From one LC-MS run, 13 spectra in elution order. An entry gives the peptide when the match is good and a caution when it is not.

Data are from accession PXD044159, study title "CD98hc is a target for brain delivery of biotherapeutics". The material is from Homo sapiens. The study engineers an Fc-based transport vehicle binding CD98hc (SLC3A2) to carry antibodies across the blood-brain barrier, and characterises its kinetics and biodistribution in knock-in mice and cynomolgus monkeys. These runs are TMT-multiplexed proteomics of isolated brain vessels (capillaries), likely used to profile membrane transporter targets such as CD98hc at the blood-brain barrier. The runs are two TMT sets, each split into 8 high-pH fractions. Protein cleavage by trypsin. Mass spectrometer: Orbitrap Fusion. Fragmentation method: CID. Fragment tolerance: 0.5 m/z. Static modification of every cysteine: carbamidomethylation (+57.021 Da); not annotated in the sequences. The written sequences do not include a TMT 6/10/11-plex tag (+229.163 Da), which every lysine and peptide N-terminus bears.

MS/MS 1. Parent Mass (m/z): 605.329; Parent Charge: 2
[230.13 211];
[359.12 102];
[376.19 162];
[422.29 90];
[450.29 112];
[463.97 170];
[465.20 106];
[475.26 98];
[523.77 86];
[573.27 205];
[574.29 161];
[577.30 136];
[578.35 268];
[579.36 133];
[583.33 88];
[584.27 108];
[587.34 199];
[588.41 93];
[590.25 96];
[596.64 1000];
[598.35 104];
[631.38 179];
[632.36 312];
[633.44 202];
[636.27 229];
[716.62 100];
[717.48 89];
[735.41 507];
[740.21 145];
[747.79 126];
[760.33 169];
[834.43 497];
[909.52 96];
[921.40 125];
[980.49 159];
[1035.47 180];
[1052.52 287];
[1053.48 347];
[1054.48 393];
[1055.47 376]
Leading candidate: GYWVVSNR 90%
Elemental formula: C53[13C]4H85N14[15N]O14
Matched intensity: 42%
Peptide ends: one end was not made by the enzyme
Order not fixed by the main ion series: G1-Y2
Peaks accounted for: 376.19 (y3), 475.26 (y4), 574.29 (y5), 760.33 (y6), 450.29 (b2), 636.27 (b3), 735.41 (b4), 834.43 (b5), 921.40 (b6), 1035.47 (b7), 359.12 (y3-NH3), 422.29 (a2), 596.64 (precursor-H2O 2+)

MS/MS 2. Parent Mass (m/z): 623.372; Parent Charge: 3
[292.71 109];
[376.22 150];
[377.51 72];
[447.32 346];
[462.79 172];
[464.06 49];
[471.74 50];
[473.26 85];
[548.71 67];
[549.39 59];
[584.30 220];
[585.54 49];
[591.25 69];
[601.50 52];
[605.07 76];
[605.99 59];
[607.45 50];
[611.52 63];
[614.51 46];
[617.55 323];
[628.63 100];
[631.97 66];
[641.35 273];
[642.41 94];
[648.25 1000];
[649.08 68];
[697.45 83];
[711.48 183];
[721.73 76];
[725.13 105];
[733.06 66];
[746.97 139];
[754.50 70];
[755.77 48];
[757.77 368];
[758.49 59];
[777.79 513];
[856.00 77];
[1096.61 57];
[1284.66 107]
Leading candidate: QLLAGTEATLGHAK 99%
Elemental formula: C77[13C]8H144N20[15N]2O24
Matched intensity: 44%
Peptide ends: one end was not made by the enzyme
Order not fixed by the main ion series: L2-A4, G5-E7, A8-T9
Peaks accounted for: 376.22 (y1), 447.32 (y2), 584.30 (y3), 641.35 (y4), 754.50 (y5), 607.45 (y10 2+), 755.77 (y13 2+), 471.74 (b7 2+), 614.51 (b10 2+), 711.48 (b12 2+), 746.97 (b13 2+), 462.79 (b7-H2O 2+), 1096.61 (b9-H2O), 548.71 (b9-H2O 2+), 292.71 (y3 2+ or b3 2+), 1284.66 (y11 or b11), 617.55 (precursor-H2O 3+), 642.41 (y4 isotope)

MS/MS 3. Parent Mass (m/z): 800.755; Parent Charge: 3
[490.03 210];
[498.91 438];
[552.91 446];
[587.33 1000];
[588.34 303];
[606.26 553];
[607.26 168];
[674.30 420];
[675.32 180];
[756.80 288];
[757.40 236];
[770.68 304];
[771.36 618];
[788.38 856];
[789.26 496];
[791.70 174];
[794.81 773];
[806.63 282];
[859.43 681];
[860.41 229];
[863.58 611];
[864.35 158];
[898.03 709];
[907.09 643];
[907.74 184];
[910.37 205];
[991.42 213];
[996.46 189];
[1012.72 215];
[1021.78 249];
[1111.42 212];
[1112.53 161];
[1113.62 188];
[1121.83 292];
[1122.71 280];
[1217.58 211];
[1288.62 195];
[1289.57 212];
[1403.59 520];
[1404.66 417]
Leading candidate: QFTPCQLLADHANSPNK at M+1 85%
Elemental formula: C99[13C]8H169N27[15N]2O31S
Matched intensity: 69%
Order not fixed by the main ion series: F2-T3, P4-Q6, P15-K17
Peaks accounted for: 587.33 (y3), 674.30 (y4), 788.38 (y5), 859.43 (y6), 996.46 (y7), 498.91 (y7 2+), 1111.42 (y8), 1021.78 (y16 2+), 606.26 (b3), 991.42 (b6), 552.91 (b7 2+), 1217.58 (b8), 1288.62 (b9), 1403.59 (b10), 770.68 (b11 2+), 806.63 (b12 2+), 863.58 (b13 2+), 907.09 (b14 2+), 1012.72 (b16 2+ or y16-H2O 2+), 588.34 (y3 isotope), 607.26 (b3 isotope), 675.32 (y4 isotope), 789.26 (y5 isotope), 860.41 (y6 isotope), 1112.53 (y8 isotope), 1404.66 (b10 isotope)

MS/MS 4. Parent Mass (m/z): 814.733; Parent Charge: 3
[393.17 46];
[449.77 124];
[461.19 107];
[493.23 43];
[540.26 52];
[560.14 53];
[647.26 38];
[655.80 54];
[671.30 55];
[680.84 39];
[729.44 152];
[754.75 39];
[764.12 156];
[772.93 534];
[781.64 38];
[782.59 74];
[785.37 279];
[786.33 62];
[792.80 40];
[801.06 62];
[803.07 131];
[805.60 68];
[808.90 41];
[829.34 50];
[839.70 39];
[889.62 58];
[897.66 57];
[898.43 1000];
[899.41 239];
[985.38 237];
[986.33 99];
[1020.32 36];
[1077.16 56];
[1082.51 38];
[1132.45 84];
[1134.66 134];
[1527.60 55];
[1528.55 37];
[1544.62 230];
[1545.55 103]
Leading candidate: ACPLNIPSNNFSPTCHLDR 99%
Elemental formula: C101[13C]4H165N30[15N]O32S2
Matched intensity: 72%
Peptide ends: one end was not made by the enzyme
Order not fixed by the main ion series: A1-C2, P3-L4, I6-S8, S12-H16
Peaks accounted for: 985.38 (y8), 493.23 (y8 2+), 1132.45 (y9), 680.84 (y11 2+), 829.34 (y14 2+), 461.19 (b2), 671.30 (b4), 785.37 (b5), 393.17 (b5 2+), 1082.51 (b8), 655.80 (b10 2+), 729.44 (b11 2+), 1020.32 (b16 2+), 1077.16 (b17 2+), 1134.66 (b18 2+), 449.77 (y7 2+ or b6 2+), 772.93 (y13 2+ or b12 2+), 898.43 (b6 or y7), 1544.62 (y13 or b12), 808.90 (precursor-H2O 3+), 786.33 (b5 isotope), 986.33 (y8 isotope)

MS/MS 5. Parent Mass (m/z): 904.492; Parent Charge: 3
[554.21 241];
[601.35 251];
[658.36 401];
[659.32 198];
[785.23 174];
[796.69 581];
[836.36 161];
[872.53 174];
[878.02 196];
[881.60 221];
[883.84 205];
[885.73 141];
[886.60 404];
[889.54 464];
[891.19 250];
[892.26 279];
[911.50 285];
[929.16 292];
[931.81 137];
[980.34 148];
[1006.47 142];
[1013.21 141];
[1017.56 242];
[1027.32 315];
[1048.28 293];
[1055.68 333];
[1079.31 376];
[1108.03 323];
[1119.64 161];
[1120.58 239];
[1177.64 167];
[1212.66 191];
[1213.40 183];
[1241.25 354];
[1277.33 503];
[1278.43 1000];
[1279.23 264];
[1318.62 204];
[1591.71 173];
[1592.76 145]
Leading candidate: GYPGN[Deamidated]IGPVGAAGAPGPHGPVGPAGK 60%
Peaks accounted for: 601.35 (y4), 658.36 (y5), 911.50 (y8), 785.23 (y16 2+), 1213.40 (y25 2+), 889.54 (b7), 1027.32 (b21 2+), 659.32 (y5 isotope)

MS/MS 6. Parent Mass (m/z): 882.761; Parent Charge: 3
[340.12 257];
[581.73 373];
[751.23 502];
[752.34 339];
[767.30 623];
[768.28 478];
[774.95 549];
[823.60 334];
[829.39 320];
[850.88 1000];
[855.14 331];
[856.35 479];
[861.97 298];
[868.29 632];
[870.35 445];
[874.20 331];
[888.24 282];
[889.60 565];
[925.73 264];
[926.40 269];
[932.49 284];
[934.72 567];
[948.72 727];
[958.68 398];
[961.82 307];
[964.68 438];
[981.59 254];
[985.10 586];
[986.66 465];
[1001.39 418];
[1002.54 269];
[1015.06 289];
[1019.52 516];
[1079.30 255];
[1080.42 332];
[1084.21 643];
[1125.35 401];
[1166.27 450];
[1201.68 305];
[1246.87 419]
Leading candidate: GSSCFPVDTTGFCLHSAIYAAR 90%
Elemental formula: C113[13C]4H177N30[15N]O35S2
Matched intensity: 20%
Order not fixed by the main ion series: G1-D8, T9-C13, S16-I18, Y19-R22
Peaks accounted for: 751.23 (y7), 888.24 (y8), 1001.39 (y9), 1079.30 (b8), 823.60 (b13 2+), 948.72 (b15 2+), 1084.21 (b18 2+), 1002.54 (y9 isotope)

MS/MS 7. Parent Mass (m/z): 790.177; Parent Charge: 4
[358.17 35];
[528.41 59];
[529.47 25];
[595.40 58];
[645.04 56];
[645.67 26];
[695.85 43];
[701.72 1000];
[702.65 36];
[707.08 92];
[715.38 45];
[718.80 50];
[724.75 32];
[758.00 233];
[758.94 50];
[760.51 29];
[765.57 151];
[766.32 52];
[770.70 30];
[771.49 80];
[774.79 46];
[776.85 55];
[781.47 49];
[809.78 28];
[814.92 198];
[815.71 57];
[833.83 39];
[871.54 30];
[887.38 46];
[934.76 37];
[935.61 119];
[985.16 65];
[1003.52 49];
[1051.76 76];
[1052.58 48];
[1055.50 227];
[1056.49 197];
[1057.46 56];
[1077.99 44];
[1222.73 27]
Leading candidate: AVMEQSGAWVQLSQ[Deamidated]KPEGINLQER 40% / AVMEQSGAWVQLSQKPEGINLQ[Deamidated]ER 25% / AVMEQSGAWVQLSQKPEGIN[Deamidated]LQER 15% / AVMEQSGAWVQLSQKPEGINLQER at M+1 5%
Peaks accounted for, taking the likeliest candidate: 1055.50 (y9), 707.08 (y10 2+), 814.92 (y12 2+), 871.54 (y13 2+), 935.61 (y14 2+), 985.16 (y15 2+), 1003.52 (b8), 765.57 (b12 2+)

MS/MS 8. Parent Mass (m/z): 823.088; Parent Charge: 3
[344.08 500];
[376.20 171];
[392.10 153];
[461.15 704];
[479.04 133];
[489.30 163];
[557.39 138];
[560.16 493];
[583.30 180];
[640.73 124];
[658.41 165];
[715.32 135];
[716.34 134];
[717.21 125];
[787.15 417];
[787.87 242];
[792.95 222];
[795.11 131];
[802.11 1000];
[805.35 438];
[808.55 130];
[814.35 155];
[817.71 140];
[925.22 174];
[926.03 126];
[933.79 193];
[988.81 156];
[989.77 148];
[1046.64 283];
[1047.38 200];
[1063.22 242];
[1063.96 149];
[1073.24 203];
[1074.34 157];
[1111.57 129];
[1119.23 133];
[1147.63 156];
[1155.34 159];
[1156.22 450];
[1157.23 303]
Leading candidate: LFECDRDQ[Deamidated]MYYNLLK 55% / LFECDRDQMYYN[Deamidated]LLK 15% / LFECDRDQMYYNLLK at M+1 10%
Peaks accounted for, taking the likeliest candidate: 376.20 (y1), 489.30 (y2), 787.15 (y10 2+), 925.22 (y12 2+), 1063.22 (y14 2+), 583.30 (b7 2+), 795.11 (b10 2+), 933.79 (b12 2+), 1046.64 (b14 2+), 1147.63 (b7-H2O)

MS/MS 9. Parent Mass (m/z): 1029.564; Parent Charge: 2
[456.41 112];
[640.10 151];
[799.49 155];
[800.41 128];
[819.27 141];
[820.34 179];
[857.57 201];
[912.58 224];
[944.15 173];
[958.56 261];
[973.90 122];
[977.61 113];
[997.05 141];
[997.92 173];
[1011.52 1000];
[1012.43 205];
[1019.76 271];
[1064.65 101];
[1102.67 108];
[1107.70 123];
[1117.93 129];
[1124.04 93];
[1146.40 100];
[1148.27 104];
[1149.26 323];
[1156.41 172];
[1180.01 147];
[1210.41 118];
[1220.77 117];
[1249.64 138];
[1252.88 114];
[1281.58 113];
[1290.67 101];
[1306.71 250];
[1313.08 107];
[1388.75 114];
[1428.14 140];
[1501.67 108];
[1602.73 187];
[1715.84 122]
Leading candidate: LITIEINPDCAAITQ[Deamidated]R 70%
Peaks accounted for: 820.34 (y7), 1146.40 (y10), 1388.75 (y12), 1501.67 (y13), 1602.73 (y14), 1715.84 (y15), 456.41 (b2), 799.49 (b5), 912.58 (b6), 1220.77 (b9-H2O)

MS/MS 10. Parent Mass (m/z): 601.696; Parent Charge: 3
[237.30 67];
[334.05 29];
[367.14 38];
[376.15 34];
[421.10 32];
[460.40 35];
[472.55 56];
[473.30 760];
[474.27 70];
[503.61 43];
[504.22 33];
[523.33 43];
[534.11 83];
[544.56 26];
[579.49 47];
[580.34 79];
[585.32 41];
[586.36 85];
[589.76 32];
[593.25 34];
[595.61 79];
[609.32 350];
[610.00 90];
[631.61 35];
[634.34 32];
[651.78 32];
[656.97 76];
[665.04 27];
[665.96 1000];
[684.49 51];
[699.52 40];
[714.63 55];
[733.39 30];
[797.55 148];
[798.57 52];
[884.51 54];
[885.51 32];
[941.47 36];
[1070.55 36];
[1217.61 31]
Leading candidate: LLEVLSGEM[Oxidation]LPK 99%
Elemental formula: C76[13C]8H145N15[15N]2O23S
Matched intensity: 79%
Order not fixed by the main ion series: L1-E3
Peaks accounted for: 376.15 (y1), 473.30 (y2), 237.30 (y2 2+), 586.36 (y3), 733.39 (y4), 367.14 (y4 2+), 460.40 (y6 2+), 610.00 (y9 2+), 585.32 (b3), 684.49 (b4), 797.55 (b5), 884.51 (b6), 941.47 (b7), 1070.55 (b8), 1217.61 (b9), 609.32 (b9 2+), 665.96 (b10 2+), 656.97 (b10-H2O 2+), 474.27 (y2 isotope), 798.57 (b5 isotope), 885.51 (b6 isotope)

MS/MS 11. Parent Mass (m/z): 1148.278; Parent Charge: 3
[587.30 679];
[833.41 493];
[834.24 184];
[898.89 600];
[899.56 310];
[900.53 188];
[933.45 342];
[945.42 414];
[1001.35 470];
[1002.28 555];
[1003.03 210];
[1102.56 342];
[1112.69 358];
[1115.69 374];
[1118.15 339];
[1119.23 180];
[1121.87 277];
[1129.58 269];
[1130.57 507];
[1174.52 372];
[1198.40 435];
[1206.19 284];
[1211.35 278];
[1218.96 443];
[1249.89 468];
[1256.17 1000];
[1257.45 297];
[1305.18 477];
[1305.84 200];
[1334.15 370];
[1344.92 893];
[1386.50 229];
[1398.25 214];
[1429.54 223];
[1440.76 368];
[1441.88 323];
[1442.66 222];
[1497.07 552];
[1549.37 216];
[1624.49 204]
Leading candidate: LQDAFSSIGQSCHLDLPQIAVVGGQSAGK at M+1 35% / LQ[Deamidated]DAFSSIGQSCHLDLPQIAVVGGQSAGK 15%
Peaks accounted for, taking the likeliest candidate: 833.41 (y7), 1102.56 (y10), 1440.76 (y13), 945.42 (b15 2+), 1001.35 (b16 2+), 1206.19 (b20 2+), 1305.18 (b22 2+), 1334.15 (b23 2+), 1130.57 (b9-H2O), 834.24 (y7 isotope), 1441.88 (y13 isotope)

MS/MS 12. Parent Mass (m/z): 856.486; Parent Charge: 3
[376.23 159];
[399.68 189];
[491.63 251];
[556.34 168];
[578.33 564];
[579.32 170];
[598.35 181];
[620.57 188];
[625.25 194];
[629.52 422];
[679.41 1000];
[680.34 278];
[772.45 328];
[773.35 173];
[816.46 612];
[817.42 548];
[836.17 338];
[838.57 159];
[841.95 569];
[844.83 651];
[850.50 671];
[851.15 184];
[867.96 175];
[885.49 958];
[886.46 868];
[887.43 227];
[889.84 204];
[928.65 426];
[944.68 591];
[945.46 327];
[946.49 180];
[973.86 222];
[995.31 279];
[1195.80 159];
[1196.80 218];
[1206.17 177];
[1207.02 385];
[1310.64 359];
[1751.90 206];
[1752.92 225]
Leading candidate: AEQ[Deamidated]TILPLVDEALQHTTTK 35% / AEQTILPLVDEALQ[Deamidated]HTTTK 25% / AEQTILPLVDEALQHTTTK at M+1 5%
Peaks accounted for, taking the likeliest candidate: 376.23 (y1), 578.33 (y3), 679.41 (y4), 816.46 (y5), 629.52 (y9 2+), 491.63 (y11 3+), 841.95 (y13 2+), 1195.80 (b9), 598.35 (b9 2+), 1310.64 (b10), 1751.90 (b14), 995.31 (b16 2+), 867.96 (b14-H2O 2+ or b14-NH3 2+), 944.68 (y6 or b15 2+), 850.50 (precursor-H2O 3+), 579.32 (y3 isotope), 680.34 (y4 isotope), 1752.92 (b14 isotope)

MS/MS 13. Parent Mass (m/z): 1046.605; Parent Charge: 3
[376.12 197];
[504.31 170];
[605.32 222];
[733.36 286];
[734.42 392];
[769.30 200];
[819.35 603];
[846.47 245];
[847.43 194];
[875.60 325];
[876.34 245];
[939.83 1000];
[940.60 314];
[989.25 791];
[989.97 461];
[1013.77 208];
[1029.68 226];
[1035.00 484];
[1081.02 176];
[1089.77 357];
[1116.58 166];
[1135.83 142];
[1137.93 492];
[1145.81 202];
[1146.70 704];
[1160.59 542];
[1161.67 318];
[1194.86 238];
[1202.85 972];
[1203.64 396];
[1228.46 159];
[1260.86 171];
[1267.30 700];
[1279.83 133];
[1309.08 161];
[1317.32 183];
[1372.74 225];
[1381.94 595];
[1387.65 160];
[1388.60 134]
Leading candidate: LTPRPTAAELEEVLQVNSLIQTQK at M+1 45% / LTPRPTAAELEEVLQVNSLIQ[Deamidated]TQK 35% / LTPRPTAAELEEVLQVN[Deamidated]SLIQTQK 5%
Peaks accounted for, taking the likeliest candidate: 376.12 (y1), 504.31 (y2), 605.32 (y3), 733.36 (y4), 846.47 (y5), 1160.59 (y8), 1387.65 (y10), 1279.83 (b10), 769.30 (b12 2+), 819.35 (b13 2+), 875.60 (b14 2+), 939.83 (b15 2+), 989.25 (b16 2+), 1089.77 (b18 2+), 1202.85 (b20 2+), 1317.32 (b22 2+), 1029.68 (y7-NH3), 1081.02 (b18-NH3 2+ or b18-H2O 2+), 1372.74 (b23-NH3 2+ or b23-H2O 2+), 1161.67 (y8 isotope), 1388.60 (y10 isotope)